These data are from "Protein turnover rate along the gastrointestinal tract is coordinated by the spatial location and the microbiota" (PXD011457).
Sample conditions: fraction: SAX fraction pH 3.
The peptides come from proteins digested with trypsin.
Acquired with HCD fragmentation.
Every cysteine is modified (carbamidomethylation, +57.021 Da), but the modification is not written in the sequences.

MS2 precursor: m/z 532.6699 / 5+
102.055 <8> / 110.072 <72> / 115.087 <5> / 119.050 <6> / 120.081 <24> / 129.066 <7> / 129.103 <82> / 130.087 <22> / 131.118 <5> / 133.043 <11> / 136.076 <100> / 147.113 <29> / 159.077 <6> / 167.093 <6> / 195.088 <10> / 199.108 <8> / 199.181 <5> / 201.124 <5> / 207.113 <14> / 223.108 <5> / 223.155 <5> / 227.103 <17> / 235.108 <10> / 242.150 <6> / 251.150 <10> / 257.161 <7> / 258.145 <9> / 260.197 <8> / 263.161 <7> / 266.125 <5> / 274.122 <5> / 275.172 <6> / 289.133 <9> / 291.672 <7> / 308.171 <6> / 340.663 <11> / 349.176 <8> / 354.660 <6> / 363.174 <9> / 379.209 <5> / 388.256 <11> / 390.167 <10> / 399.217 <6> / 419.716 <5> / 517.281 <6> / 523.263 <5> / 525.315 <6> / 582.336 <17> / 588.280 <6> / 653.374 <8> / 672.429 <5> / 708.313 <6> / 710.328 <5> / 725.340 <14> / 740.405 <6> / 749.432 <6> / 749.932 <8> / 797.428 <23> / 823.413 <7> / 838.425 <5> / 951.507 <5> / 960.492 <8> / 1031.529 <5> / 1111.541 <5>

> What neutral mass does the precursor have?
Using (m/z − 1.00728) × 5, the mass is 2658.313 Da.

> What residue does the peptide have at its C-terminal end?
Lysine, symbol K.

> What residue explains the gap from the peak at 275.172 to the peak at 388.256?
Measured gap 113.084 versus residue mass 113.084: a match to leucine or isoleucine (L/I).

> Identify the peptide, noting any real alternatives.
KGEICHLLCKPEYAYGSAGHLQK [0.99]

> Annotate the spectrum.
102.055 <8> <E immonium> / 110.072 <72> <H immonium> / 115.087 <5> <?> / 119.050 <6> <?> / 120.081 <24> <?> / 129.066 <7> <AG internal> / 129.103 <82> <y(1)-H2O> / 130.087 <22> <y(1)-NH3> / 131.118 <5> <?> / 133.043 <11> <C(cam) immonium> / 136.076 <100> <Y immonium> / 147.113 <29> <y(1)> / 159.077 <6> <SA internal> / 167.093 <6> <GH-CO internal> / 195.088 <10> <GH internal> / 199.108 <8> <PE-CO internal> / 199.181 <5> <?> / 201.124 <5> <?> / 207.113 <14> <YA-CO internal> / 223.108 <5> <?> / 223.155 <5> <HL-CO internal> / 227.103 <17> <PE internal> / 235.108 <10> <YA internal> / 242.150 <6> <LQ internal> / 251.150 <10> <HL internal> / 257.161 <7> <y(2)-H2O> / 258.145 <9> <y(2)-NH3> / 260.197 <8> <?> / 263.161 <7> <y(4)++> / 266.125 <5> <AGH internal> / 274.122 <5> <IC internal> / 275.172 <6> <y(2)> / 289.133 <9> <CK internal> / 291.672 <7> <y(5)++> / 308.171 <6> <GHL internal> / 340.663 <11> <?> / 349.176 <8> <?> / 354.660 <6> <b(6)-NH3++> / 363.174 <9> <b(6)++> / 379.209 <5> <HLQ internal> / 388.256 <11> <y(3)> / 390.167 <10> <PEY internal> / 399.217 <6> <y(8)++> / 419.716 <5> <b(7)++> / 517.281 <6> <?> / 523.263 <5> <?> / 525.315 <6> <y(4)> / 582.336 <17> <y(5)> / 588.280 <6> <b(5)> / 653.374 <8> <y(6)> / 672.429 <5> <?> / 708.313 <6> <b(6)-NH3> / 710.328 <5> <?> / 725.340 <14> <b(6)> / 740.405 <6> <y(7)> / 749.432 <6> <?> / 749.932 <8> <?> / 797.428 <23> <y(8)> / 823.413 <7> <?> / 838.425 <5> <b(7)> / 951.507 <5> <b(8)> / 960.492 <8> <y(9)> / 1031.529 <5> <y(10)> / 1111.541 <5> <b(9)>

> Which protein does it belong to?
Peptidyl-prolyl cis-trans isomerase FKBP5 (Fkbp5, Q64378), residues 99 to 121.